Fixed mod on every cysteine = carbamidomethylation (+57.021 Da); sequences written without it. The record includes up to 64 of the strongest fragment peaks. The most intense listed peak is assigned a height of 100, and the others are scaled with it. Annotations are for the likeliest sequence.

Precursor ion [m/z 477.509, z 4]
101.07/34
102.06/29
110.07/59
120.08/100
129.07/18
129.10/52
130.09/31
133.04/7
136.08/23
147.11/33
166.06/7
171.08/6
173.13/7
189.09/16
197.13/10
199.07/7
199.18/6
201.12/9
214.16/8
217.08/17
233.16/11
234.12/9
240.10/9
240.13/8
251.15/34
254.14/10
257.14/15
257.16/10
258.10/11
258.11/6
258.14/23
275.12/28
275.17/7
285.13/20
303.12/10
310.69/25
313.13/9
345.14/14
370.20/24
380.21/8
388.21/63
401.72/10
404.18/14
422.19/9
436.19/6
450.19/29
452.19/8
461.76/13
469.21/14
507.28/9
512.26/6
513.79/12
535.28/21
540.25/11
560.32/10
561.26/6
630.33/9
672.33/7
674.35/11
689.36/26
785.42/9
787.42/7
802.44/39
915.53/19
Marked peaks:
y(1): 147.11
y(2): 275.17
y(4): 560.32
y(5): 689.36
y(6): 802.44
y(6)++: 401.72
y(7): 915.53
y(10)++: 630.33
b(2): 251.15
b(3): 388.21
b(4): 535.28
y(1)-H2O: 129.10
y(1)-NH3: 130.09
y(2)-H2O: 257.16
y(2)-NH3: 258.14
y(5)-NH3: 672.33
y(6)-NH3: 785.42
y(8)-NH3++: 513.79
b(3)-H2O: 370.20
a(4): 507.28
internal-LS-CO: 173.13
internal-SE-CO: 189.09
internal-SE-H2O: 199.07
internal-LS: 201.12
internal-SE: 217.08
internal-HF-CO: 257.14
internal-HH: 275.12
internal-HF: 285.13
internal-SEQ: 345.14
internal-HHF: 422.19
immonium Q: 101.07
immonium E: 102.06
immonium H: 110.07
immonium F: 120.08
Best hit: IHHFLSEQLLEREQK
Chance of being right: 99%
Mods: none | Elemental formula: C85H135N25O25 | Monoisotopic mass: 1906.0061 Da | Bonds covered: 10 of 14 | From protein: E3 ubiquitin-protein ligase DTX3L (Dtx3l, Q3UIR3) | Position in protein: 197-211 | Order not shown by the fragments: I1-H2, S6-Q8, R12-E13

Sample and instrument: The sample originates from Mus musculus. Conditions of this sample: fraction: SAX fraction pH 3. Enzymatic digestion was performed using trypsin. Fragmented by HCD.